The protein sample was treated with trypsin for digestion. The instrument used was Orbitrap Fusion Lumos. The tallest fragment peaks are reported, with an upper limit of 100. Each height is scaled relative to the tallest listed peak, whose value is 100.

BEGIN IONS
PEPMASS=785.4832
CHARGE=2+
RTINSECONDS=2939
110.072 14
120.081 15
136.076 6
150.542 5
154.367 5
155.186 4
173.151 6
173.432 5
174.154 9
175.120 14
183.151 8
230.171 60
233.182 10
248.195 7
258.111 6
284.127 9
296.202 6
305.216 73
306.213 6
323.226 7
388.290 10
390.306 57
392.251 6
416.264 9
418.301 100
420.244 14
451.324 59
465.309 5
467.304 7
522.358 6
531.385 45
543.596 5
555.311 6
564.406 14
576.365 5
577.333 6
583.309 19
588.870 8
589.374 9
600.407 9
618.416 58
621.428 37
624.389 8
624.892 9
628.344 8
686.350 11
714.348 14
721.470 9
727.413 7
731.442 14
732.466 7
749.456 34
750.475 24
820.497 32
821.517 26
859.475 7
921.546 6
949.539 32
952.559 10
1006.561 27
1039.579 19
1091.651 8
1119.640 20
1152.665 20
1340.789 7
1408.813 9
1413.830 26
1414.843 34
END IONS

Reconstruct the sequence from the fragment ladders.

Precursor neutral mass is 1568.952 Da (m/z 785.4832, charge state 2+).

y series, C-terminal residue first, counted from water plus a proton (19.018):
y1 451.324: +432.306 = K(+304.21)
y2 564.406: +113.082 = L/I
y3 621.428: +57.022 = G
y4 750.475: +129.047 = E
y5 821.517: +71.042 = A
y6 952.559: +131.042 = M
y7 1039.579: +87.020 = S
y8 1152.665: +113.086 = L/I
Spacing between the final y ion and MH+: 417.29 = L/I with the terminal +304.21

Beginning at a proton (1.007), read the b ions from the N-terminus:
b1 418.301: +417.294 = L/I with the terminal +304.21
b2 531.385: +113.084 = L/I
b3 618.416: +87.031 = S
b4 749.456: +131.040 = M
b5 820.497: +71.041 = A
b6 949.539: +129.042 = E
b7 1006.561: +57.022 = G
b8 1119.640: +113.079 = L/I
From the last b ion to the whole peptide (MH+, less water): 432.31 = K(+304.21)

Spectrum assigned to [+304.2071]-ILSMAEGIK[+304.2071] (calc. 1568.946 Da). The mass differences alone cannot distinguish L from I.

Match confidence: 0.99
Peak annotations: int(AEG) (258.11), cleaved tag (305.22), a1 (390.31), b1 (418.30), y1 (451.32), b2 (531.39), y2 (564.41), b3-H2O (600.41), b3 (618.42), y3 (621.43), b4-H2O (731.44), y4-H2O (732.47), b4 (749.46), y4 (750.48), b5 (820.50), y5 (821.52), a6 (921.55), b6 (949.54), y6 (952.56), b7 (1006.56), y7 (1039.58), a8 (1091.65), b8 (1119.64), y8 (1152.67)